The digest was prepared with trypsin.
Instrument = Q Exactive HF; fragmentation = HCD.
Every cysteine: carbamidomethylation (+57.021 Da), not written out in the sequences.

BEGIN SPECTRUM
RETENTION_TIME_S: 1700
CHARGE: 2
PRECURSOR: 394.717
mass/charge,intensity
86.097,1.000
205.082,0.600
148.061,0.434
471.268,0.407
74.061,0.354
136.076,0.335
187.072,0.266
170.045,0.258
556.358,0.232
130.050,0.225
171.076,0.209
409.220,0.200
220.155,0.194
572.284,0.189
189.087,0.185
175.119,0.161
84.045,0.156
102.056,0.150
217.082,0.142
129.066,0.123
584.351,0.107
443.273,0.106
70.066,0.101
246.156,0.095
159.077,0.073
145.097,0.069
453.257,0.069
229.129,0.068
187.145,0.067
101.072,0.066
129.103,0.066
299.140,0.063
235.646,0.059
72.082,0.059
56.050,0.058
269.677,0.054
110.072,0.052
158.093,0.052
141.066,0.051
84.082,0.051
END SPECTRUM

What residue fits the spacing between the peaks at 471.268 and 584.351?
The spacing comes out at 113.083. That corresponds to leucine or isoleucine (L/I), residue mass 113.084.

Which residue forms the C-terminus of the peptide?
That is glutamate (E).

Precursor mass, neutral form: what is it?
Taking the proton mass 1.00728 off the m/z and then multiplying by 2 gives 787.419 Da.

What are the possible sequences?
- RINSIGE - 0.90

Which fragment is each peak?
{"y_1": 148.061, "y_2": 205.082, "b_4": 471.268, "b_5": 584.351, "y_1-H2O": 130.050, "y_2-H2O": 187.072, "b_4-H2O": 453.257, "a_4": 443.273, "a_5": 556.358, "imm(E-H2O)": 84.045, "imm(L/I)": 86.097, "imm(E)": 102.056}

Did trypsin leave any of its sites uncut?
1: after R1.

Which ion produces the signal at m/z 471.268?
The ion at m/z 471.268 is b_4, corresponding to the first 4 residues (RINS), charge 1+.

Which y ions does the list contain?
y1 and y2.